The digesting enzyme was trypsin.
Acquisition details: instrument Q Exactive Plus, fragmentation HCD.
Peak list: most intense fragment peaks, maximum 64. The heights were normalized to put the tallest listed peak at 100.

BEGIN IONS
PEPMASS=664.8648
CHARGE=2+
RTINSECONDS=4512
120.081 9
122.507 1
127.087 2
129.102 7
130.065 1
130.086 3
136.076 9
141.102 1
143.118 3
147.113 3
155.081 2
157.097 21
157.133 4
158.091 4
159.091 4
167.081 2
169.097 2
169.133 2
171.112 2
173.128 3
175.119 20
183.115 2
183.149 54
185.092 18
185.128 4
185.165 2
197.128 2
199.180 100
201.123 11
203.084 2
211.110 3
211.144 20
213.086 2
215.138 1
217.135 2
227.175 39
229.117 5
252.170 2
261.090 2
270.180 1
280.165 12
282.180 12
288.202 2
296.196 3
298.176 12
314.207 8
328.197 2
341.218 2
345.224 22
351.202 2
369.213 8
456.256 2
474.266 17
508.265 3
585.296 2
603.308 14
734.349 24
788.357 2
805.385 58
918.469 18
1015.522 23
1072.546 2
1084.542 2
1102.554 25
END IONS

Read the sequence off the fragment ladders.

Precursor: m/z 664.8648; charge: 2+; neutral mass: 1327.715 Da.

Take water plus a proton (19.018) as the start and read the y series from the C-terminus:
y1 175.119: +156.101 = R
y2 288.202: +113.083 = L/I
y3 345.224: +57.022 = G
y4 474.266: +129.042 = E
y5 603.308: +129.042 = E
y6 734.349: +131.041 = M
y7 805.385: +71.036 = A
y8 918.469: +113.084 = L/I
y9 1015.522: +97.053 = P
y10 1102.554: +87.032 = S
Taking the last y ion from MH+ leaves 226.17 = a gap consistent with L/I + L/I

We read the b series from the N-terminus, starting from a proton (1.007):
b2 227.175: +226.168 = a gap consistent with L/I + L/I
b3 314.207: +87.032 = S

These steps get as far as <gap 226.168>SPLAMEEGLR, leaving the gaps open. I and L are not distinguished.

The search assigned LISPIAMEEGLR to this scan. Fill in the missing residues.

226.168: LI, 226.168 by calculation
Its calculated mass is 1327.717 Da, and the precursor gives 1327.715.

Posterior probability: 0.99
Peak annotations: 143.118 [int(GL-CO)]; 157.097 [int(SP-CO)]; 157.133 [int(IA-CO)]; 158.091 [y1-NH3]; 167.081 [int(SP-H2O)]; 171.112 [int(GL)]; 173.128 [int(IS-CO)]; 175.119 [y1]; 183.149 [int(PI-CO)]; 185.092 [int(SP)]; 185.128 [int(IA)]; 199.180 [a2]; 201.123 [int(IS)]; 203.084 [int(AM)]; 211.144 [int(PI)]; 227.175 [b2]; 261.090 [int(ME)]; 280.165 [int(ISP-H2O)]; 282.180 [int(PIA)]; 288.202 [y2]; 296.196 [b3-H2O]; 298.176 [int(ISP)]; 314.207 [b3]; 328.197 [y3-NH3]; 345.224 [y3]; 369.213 [int(SPIA)]; 456.256 [y4-H2O]; 474.266 [y4]; 508.265 [y9(2+)]; 585.296 [y5-H2O]; 603.308 [y5]; 734.349 [y6]; 788.357 [y7-NH3]; 805.385 [y7]; 918.469 [y8]; 1015.522 [y9]; 1084.542 [y10-H2O]; 1102.554 [y10]